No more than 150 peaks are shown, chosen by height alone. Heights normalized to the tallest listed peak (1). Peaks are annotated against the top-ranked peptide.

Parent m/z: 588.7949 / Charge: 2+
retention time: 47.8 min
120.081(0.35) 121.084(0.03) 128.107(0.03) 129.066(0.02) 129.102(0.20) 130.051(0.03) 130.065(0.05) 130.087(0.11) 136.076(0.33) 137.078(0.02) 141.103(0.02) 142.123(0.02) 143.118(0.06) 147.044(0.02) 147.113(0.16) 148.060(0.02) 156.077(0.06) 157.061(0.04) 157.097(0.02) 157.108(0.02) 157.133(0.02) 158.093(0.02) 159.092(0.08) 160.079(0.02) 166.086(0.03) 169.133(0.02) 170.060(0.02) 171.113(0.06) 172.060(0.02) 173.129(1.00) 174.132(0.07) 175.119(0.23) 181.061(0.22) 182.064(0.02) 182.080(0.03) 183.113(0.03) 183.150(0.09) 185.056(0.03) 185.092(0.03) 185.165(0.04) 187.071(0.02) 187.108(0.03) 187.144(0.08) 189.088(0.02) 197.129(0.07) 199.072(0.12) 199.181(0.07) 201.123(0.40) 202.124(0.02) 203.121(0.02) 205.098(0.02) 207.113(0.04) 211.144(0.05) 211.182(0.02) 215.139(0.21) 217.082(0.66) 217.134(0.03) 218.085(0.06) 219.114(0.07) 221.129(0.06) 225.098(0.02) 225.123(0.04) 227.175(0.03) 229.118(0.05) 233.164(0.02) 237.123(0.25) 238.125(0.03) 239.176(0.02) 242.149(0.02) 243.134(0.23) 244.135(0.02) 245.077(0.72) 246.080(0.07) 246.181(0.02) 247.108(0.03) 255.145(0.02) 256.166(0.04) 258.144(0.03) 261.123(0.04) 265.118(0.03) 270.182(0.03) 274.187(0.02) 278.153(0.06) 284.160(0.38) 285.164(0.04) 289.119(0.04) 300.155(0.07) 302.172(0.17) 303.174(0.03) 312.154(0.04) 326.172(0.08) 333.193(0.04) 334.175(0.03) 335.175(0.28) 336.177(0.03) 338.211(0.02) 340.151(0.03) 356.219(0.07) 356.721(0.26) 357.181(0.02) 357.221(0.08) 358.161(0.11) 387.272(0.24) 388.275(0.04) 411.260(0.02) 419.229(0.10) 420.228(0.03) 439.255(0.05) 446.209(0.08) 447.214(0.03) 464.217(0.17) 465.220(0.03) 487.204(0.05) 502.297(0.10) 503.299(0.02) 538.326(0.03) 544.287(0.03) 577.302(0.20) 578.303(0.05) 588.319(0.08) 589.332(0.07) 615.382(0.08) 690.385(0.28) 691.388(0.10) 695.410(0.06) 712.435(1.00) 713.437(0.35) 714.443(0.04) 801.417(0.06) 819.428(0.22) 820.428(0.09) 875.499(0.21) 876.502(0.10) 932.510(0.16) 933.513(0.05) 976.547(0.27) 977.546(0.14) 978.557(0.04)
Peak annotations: 147.113 is y1 | 278.153 is y2 | 335.175 is y3 | 464.217 is y4 | 577.302 is y5 | 690.385 is y6 | 819.428 is y7 | 932.510 is y8 | 245.077 is b2 | 358.161 is b3 | 487.204 is b4 | 129.102 is y1-H2O | 130.087 is y1-NH3 | 261.123 is y2-NH3 | 446.209 is y4-H2O | 801.417 is y7-H2O | 340.151 is b3-H2O | 217.082 is a2 | 300.155 is int(IEG) | 356.219 is int(LEI) | 218.085 is a2 iso1 | 246.080 is b2 iso1 | 336.177 is y3 iso1 | 447.214 is y4-H2O iso1 | 465.220 is y4 iso1 | 578.303 is y5 iso1 | 691.388 is y6 iso1 | 820.428 is y7 iso1 | 933.513 is y8 iso1
Peptide candidates:
1. DELEIIEGMK 99%
Mods: none
Calculated monoisotopic mass: 1175.5744 Da
Explained intensity: 30%
Cleavages seen: 8 of 9
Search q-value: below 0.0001
Source protein: 60 kDa heat shock protein, mitochondrial (Hspd1, P63038)
Position in protein: 209-218
Organism: Mus musculus

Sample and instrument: The specimen is from Mus musculus. Sample conditions: material: kidney mitochondrial membranes; genotype: wild type; health: healthy; time: age 4-5 weeks. Enzymatic digestion was performed using trypsin. The spectra come from Q Exactive HF, and fragmentation was by HCD.